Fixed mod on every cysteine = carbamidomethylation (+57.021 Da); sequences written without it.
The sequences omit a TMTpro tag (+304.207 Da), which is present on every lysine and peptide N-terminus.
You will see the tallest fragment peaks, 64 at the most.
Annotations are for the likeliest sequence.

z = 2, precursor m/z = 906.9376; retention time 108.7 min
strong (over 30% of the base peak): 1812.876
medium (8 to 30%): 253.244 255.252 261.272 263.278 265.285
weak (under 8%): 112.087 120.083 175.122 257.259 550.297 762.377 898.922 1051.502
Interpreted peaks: 175.122 y1 +R, 550.297 y4 +FVE, 762.377 y6 +PD, 1051.502 b7, 1812.876 precursor, 112.087 immonium R-NH3, 120.083 immonium F
Best candidate: LSADNMDPDFVER
How sure: highly likely
Competing matches: nothing close
Formula: C71[13C]7H122N18[15N]2O27S
Calculated mass: 1811.8685 Da
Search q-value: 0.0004
Measured neutral mass: 1811.861 Da
Stretches of unproven order: L1-D7, P8-D9, F10-E12

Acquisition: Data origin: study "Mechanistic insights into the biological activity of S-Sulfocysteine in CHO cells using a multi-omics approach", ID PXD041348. The sample is from Cricetulus griseus. Conditions of this sample: run type: fraction series; strain: CHO-K1 GS; material: cells; extract: tryptic peptides, high pH reversed-phase fraction; fraction: fraction 1. The protein sample was treated with trypsin for digestion. The spectra were recorded on timsTOF Pro.